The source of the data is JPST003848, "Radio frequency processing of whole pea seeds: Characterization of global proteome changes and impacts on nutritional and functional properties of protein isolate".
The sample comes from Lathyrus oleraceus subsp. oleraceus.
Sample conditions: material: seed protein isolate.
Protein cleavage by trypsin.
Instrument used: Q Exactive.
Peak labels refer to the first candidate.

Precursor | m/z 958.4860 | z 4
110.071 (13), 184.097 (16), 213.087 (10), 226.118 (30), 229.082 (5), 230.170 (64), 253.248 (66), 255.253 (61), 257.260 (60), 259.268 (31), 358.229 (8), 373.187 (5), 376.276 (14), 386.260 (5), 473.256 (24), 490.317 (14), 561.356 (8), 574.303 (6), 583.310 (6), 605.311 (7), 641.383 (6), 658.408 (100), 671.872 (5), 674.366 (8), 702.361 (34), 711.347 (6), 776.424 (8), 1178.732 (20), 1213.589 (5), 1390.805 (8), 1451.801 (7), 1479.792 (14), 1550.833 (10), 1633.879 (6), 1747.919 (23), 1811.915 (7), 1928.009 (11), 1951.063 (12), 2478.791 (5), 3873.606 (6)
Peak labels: 376.276 = y1, 490.317 = y2, 561.356 = y3, 658.408 = y4, 1178.732 = y6, 1390.805 = y8, 1951.063 = y13, 358.229 = b1, 473.256 = b2, 574.303 = b3, 702.361 = b4, 1213.589 = b8, 711.347 = b10^2, 641.383 = y4-NH3, 674.366 = a4, 373.187 = PQF internal, 110.071 = imm. H, 230.170 = tag ion
Peptide: (tmt)-QDTQPGK(succ)EHAM(ox)NPTPQFTSPDYK(tmt)PANK(tmt)
Estimated confidence: tentative, 60%
Close rivals: (tmt)-QDTQPGK(succ)EHAMNP(ox)TPQFTSPDYK(tmt)PANK(tmt) (speculative, 10%)